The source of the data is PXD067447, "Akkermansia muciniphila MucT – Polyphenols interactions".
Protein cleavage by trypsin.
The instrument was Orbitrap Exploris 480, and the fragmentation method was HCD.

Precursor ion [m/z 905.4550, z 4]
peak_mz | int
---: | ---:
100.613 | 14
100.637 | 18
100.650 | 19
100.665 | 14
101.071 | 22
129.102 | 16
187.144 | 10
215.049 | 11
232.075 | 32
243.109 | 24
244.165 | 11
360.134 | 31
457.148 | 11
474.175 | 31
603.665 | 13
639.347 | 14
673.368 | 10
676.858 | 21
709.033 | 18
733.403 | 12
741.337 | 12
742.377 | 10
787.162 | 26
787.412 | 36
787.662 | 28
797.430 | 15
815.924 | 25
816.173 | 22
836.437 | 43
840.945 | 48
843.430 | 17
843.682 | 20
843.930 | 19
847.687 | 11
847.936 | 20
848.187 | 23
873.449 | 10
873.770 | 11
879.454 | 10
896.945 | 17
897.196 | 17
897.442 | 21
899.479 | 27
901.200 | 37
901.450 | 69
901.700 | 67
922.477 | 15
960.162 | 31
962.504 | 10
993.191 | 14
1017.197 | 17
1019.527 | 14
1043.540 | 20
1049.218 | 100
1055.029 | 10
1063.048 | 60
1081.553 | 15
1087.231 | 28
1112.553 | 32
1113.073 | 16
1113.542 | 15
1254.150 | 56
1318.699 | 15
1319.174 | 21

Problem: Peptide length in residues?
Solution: It has 33 residues.

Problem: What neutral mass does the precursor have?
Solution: 3617.791 Da, found by subtracting 1.00728 from the m/z and multiplying the difference by 4.

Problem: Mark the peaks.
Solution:
imm Q 101.071
b2-17 215.049
b2 232.075
QN internal 243.109
b3 360.134
b4-17 457.148
b4 474.175
y17^3 603.665
y12-18^2 639.347
y7 673.368
y13^2 676.858
y20^3 709.033
y14^2 733.403
b7 741.337
y15^2 797.430
y23^3 836.437
y16^2 840.945
y31^4 847.687
y31^4 isotope 847.936
y31^4 2nd isotope 848.187
y24^3 879.454
prec-17^4 901.200
prec-17^4 isotope 901.450
prec-17^4 2nd isotope 901.700
y26^3 960.162
y18^2 962.504
y27^3 993.191
y19^2 1019.527
y29^3 1049.218
y20^2 1063.048
y30^3 1087.231
y23^2 1254.150

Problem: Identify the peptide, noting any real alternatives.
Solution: CQQNPAVNKEPWVSNDKSQLGGFVYRPGVSSAR, probability 99%